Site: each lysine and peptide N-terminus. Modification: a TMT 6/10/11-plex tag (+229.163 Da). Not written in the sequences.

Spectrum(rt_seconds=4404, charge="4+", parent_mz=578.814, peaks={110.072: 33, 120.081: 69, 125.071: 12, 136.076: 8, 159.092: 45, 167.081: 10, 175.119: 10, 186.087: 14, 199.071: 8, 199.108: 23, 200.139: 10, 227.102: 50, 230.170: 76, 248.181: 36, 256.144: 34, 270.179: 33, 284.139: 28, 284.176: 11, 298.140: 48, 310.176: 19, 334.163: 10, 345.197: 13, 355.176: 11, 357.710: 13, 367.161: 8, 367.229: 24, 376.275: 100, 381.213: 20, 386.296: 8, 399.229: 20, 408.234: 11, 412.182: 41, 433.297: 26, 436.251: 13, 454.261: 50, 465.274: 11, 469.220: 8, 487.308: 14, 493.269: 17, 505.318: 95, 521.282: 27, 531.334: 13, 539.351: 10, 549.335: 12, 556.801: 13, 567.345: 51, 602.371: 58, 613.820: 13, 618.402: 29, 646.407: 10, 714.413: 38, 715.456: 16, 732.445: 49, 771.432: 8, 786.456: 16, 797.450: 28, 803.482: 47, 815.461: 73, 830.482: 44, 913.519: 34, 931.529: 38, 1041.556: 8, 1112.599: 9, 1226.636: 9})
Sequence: HSIFTPEANPWANLEK (99%)
Chemical formula: C101[13C]8H164N24[15N]2O29
Calculated monoisotopic mass: 2311.2367 Da
Intensity explained: 72%
Bond coverage: 13 of 15
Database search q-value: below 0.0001
Protein's organism: Equus caballus
Order not shown by the fragments: P6-E7, P10-W11
Identified fragments: y1 376.275 | y2 505.318 | cleaved tag 230.170 | b5 815.461 | imm(F) 120.081 | b3 567.345 | internal PE 227.102 | b2 454.261 | y4 732.445 | internal PEA 298.140 | y5 803.482 | imm(W) 159.092 | internal PEAN 412.182 | b4 714.413 | internal PW-CO 256.144 | imm(H) 110.072 | y3 618.402 | b5-H2O 797.450 | internal PW 284.139 | b7^2 521.282 | b1 367.229 | internal TP 199.108 | b5-H2O^2 399.229 | y5-NH3 786.456 | internal AN 186.087 | y2-H2O 487.308 | b2-H2O 436.251 | b8^2 556.801 | b4^2 357.710 | b9^2 613.820 | b3-H2O 549.335 | internal PWA 355.176 | b5^2 408.234 | b3^2 284.176 | a3 539.351 | b9 1226.636 | b8 1112.599 | internal ANPW 469.220 | b7 1041.556

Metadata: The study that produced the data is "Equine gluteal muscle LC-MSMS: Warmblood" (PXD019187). Species: Equus caballus. Experimental condition: strain: Warmblood; material: gluteus medius muscle; mixed groups: myofibrillar myopathy and control horses in one TMT10 set; extract: RIPA buffer protein extract, tryptic peptides. The protein sample was treated with trypsin for digestion. Mass spectrometer: Q Exactive HF.